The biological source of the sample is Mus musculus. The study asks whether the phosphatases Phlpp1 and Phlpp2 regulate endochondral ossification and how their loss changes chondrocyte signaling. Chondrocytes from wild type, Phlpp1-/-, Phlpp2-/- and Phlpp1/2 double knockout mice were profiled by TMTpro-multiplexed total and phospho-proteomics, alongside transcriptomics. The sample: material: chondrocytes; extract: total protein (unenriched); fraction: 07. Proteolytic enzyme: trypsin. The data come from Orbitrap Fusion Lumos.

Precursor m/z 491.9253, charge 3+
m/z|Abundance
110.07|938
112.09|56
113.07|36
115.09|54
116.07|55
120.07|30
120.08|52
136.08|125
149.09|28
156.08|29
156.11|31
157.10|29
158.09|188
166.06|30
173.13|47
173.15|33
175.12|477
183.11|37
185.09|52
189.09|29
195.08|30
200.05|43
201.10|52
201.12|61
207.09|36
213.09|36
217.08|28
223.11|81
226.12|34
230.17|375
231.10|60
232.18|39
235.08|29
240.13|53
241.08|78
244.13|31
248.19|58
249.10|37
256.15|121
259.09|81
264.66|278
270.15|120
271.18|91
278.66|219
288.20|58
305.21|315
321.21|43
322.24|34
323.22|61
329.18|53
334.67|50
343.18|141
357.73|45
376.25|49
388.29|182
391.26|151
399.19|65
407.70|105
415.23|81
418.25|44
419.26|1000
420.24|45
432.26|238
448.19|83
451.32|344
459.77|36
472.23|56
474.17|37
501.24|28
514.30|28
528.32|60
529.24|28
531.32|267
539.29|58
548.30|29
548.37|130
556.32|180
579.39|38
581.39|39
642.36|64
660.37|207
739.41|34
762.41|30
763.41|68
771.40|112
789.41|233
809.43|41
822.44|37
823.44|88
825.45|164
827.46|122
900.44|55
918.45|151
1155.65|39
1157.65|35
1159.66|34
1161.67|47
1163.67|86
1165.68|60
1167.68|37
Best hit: (tmtpro)-NHEEEVGSLR, very high, 99%
PTMs: a TMTpro tag on the N-terminus
Calculated monoisotopic mass: 1472.7544 Da
Precursor error: -0.2 ppm
Matched intensity: 60%
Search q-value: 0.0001
Observed mass: 1472.754 Da
Marked peaks: y1 (175.12) | y2 (288.20) | y4 (432.26) | y5 (531.32) | y6 (660.37) | y7 (789.41) | y8 (918.45) | b1 (419.26) | b2 (556.32) | b2++ (278.66) | b3++ (343.18) | b4++ (407.70) | b5++ (472.23) | y1-NH3 (158.09) | y2-NH3 (271.18) | y4-NH3 (415.23) | y5-NH3 (514.30) | y6-H2O (642.36) | y7-H2O (771.40) | y8-H2O (900.44) | b2-NH3 (539.29) | b2-NH3++ (270.15) | b3-NH3++ (334.67) | b4-NH3++ (399.19) | a1 (391.26) | a2 (528.32) | internal VG (157.10) | internal SL-CO (173.13) | internal SL-H2O (183.11) | internal SL (201.12) | internal VGS-H2O (226.12) | internal EE-CO (231.10) | internal EE-H2O (241.08) | internal VGS (244.13) | internal EE (259.09) | immonium H (110.07) | immonium R-NH3 (112.09) | intact tag (305.21)